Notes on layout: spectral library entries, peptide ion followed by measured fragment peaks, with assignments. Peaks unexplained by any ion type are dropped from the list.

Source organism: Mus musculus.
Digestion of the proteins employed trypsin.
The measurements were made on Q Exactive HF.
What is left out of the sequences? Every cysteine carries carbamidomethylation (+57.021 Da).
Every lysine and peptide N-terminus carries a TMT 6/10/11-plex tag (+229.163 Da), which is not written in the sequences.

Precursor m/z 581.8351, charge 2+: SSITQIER
158.092, 14 (y1-NH3);
175.119, 59 (y1);
230.113, 11 (internal-TQ);
230.170, 100 (intact tag);
287.134, 6 (y2-NH3);
289.207, 15 (a1);
317.202, 18 (b1);
343.197, 4 (internal-ITQ);
376.239, 2 (a2);
386.223, 2 (b2-H2O);
404.234, 21 (b2);
417.245, 2 (y3);
489.323, 12 (a3);
499.307, 2 (b3-H2O);
517.318, 25 (b3);
545.303, 2 (y4);
600.355, 12 (b4-H2O);
618.366, 20 (b4);
646.351, 5 (y5);
718.429, 8 (a5);
728.416, 7 (b5-H2O);
746.423, 21 (b5);
759.434, 4 (y6);
846.467, 6 (y7);
859.506, 2 (b6)
Estimated probability: 0.99

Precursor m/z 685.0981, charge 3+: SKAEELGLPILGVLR
158.093, 9 (y1-NH3);
175.119, 53 (y1);
183.149, 48 (internal-LP-CO);
211.144, 27 (internal-LP);
230.170, 54 (intact tag);
268.166, 8 (internal-GLP);
270.181, 10 (internal-LGV);
271.176, 18 (y2-NH3);
288.203, 8 (y2);
317.202, 8 (b1);
324.228, 6 (internal-LPI);
373.253, 8 (b3 2+);
381.249, 15 (internal-LGLP);
427.267, 6 (y4-NH3);
437.774, 28 (b4 2+);
444.293, 19 (y4);
480.318, 9 (internal-PILGV);
502.295, 69 (b5 2+);
557.377, 31 (y5);
558.837, 31 (b6 2+);
578.342, 5 (b7-H2O 2+);
587.348, 100 (b7 2+);
643.890, 60 (b8 2+);
670.460, 10 (y6);
692.417, 7 (b9 2+);
745.497, 5 (b3);
748.959, 8 (b10 2+);
750.486, 6 (y7-NH3);
767.514, 59 (y7);
874.539, 6 (b4);
880.596, 5 (y8);
937.619, 25 (y9);
975.587, 7 (a5);
1003.583, 12 (b5);
1050.704, 15 (y10);
1173.688, 18 (b7);
1179.748, 5 (y11);
1286.773, 7 (b8);
1379.820, 7 (y13)
Estimated probability: 0.99

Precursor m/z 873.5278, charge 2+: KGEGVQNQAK
230.170, 100 (intact tag);
376.275, 41 (y1);
447.312, 29 (y2);
559.433, 26 (a1);
575.371, 6 (y3);
587.428, 26 (b1);
644.449, 6 (b2);
689.415, 7 (y4);
773.492, 18 (b3);
817.474, 6 (y5);
830.514, 15 (b4);
865.013, 5 (precursor-NH3 2+);
901.586, 15 (a5);
929.581, 15 (b5);
973.559, 6 (y7);
1057.644, 4 (b6);
1159.625, 18 (y9);
1171.682, 18 (b7);
1271.742, 5 (a8);
1299.743, 7 (b8);
1370.779, 4 (b9)
Estimated probability: 0.99